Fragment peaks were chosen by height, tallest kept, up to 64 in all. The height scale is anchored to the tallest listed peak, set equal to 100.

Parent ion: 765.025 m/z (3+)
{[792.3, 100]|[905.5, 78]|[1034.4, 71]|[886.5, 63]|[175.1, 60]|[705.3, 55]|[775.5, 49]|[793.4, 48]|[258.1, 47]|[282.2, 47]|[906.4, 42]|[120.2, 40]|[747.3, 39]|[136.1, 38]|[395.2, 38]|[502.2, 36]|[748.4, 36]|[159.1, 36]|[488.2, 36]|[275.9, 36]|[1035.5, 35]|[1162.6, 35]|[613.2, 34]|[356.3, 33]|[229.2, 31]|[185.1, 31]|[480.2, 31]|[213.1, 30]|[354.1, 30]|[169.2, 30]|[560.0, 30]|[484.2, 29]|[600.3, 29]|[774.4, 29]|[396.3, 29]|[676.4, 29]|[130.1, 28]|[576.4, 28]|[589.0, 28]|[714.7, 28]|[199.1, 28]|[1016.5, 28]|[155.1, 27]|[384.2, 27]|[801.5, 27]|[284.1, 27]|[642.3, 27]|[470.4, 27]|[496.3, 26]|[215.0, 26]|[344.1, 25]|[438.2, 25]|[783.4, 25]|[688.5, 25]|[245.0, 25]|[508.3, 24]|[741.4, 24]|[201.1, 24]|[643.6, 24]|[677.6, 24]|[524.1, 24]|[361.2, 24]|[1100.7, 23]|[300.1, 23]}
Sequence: VLSIES(+79.97)FGAFQELSENTWR
Probability correct: 65%
Next best: VLS(+79.97)IESFGAFQELSENTWR (35%)
The doubt is over which residue is modified.
Organism: Mus musculus
Annotated peaks (first sequence):
{[792.3, 100] (y6)|[905.5, 78] (y7)|[1034.4, 71] (y8)|[886.5, 63] (?)|[175.1, 60] (y1)|[705.3, 55] (y5)|[775.5, 49] (?)|[793.4, 48] (y6 M+1)|[258.1, 47] (?)|[282.2, 47] (b3-H2O)|[906.4, 42] (y7 M+1)|[120.2, 40] (immonium F)|[747.3, 39] (?)|[136.1, 38] (?)|[395.2, 38] (b4-H2O)|[502.2, 36] (?)|[748.4, 36] (?)|[159.1, 36] (immonium W)|[488.2, 36] (?)|[275.9, 36] (?)|[1035.5, 35] (y8 M+1)|[1162.6, 35] (y9)|[613.2, 34] (?)|[356.3, 33] (?)|[229.2, 31] (?)|[185.1, 31] (a2)|[480.2, 31] (?)|[213.1, 30] (b2)|[354.1, 30] (?)|[169.2, 30] (?)|[560.0, 30] (?)|[484.2, 29] (?)|[600.3, 29] (?)|[774.4, 29] (y6-H2O)|[396.3, 29] (?)|[676.4, 29] (?)|[130.1, 28] (?)|[576.4, 28] (y4)|[589.0, 28] (?)|[714.7, 28] (?)|[199.1, 28] (?)|[1016.5, 28] (y8-H2O)|[155.1, 27] (?)|[384.2, 27] (?)|[801.5, 27] (?)|[284.1, 27] (?)|[642.3, 27] (?)|[470.4, 27] (?)|[496.3, 26] (?)|[215.0, 26] (?)|[344.1, 25] (?)|[438.2, 25] (?)|[783.4, 25] (?)|[688.5, 25] (?)|[245.0, 25] (?)|[508.3, 24] (?)|[741.4, 24] (?)|[201.1, 24] (?)|[643.6, 24] (?)|[677.6, 24] (?)|[524.1, 24] (?)|[361.2, 24] (y2)|[1100.7, 23] (?)|[300.1, 23] (b3)}

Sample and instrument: Material from Mus musculus was analysed. Instrument used: Orbitrap Fusion Lumos. The fragment scans are low resolution (about ±0.5 m/z).